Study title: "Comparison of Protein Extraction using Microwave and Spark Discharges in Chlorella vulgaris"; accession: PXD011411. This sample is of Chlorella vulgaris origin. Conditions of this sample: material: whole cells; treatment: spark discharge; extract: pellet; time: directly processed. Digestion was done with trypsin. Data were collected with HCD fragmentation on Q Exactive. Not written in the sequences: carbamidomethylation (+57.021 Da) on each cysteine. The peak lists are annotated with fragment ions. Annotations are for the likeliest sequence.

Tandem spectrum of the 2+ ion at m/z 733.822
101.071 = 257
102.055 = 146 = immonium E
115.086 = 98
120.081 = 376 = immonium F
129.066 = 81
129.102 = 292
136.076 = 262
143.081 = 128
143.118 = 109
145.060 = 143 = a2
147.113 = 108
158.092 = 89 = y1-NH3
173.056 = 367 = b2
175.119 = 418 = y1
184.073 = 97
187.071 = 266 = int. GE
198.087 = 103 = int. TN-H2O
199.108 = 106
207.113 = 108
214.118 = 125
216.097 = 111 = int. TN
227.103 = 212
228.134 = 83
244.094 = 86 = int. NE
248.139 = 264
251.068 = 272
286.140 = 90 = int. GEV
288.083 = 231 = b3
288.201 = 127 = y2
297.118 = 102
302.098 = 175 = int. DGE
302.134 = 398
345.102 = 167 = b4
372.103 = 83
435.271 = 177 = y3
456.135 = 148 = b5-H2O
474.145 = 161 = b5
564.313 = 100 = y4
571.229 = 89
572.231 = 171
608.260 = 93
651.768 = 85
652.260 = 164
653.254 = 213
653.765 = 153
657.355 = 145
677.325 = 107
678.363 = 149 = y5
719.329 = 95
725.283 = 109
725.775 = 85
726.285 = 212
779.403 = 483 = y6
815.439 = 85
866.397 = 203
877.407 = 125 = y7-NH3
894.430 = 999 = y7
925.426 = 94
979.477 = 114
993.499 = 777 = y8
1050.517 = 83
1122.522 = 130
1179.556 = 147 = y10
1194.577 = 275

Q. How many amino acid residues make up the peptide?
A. Length: 13 residues.

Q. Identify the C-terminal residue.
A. R, arginine.

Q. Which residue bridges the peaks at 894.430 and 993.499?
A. gap=99.069; residue=valine (V); residue mass=99.068

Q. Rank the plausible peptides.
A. DGDGEVDTNEFLR (confidence 99%)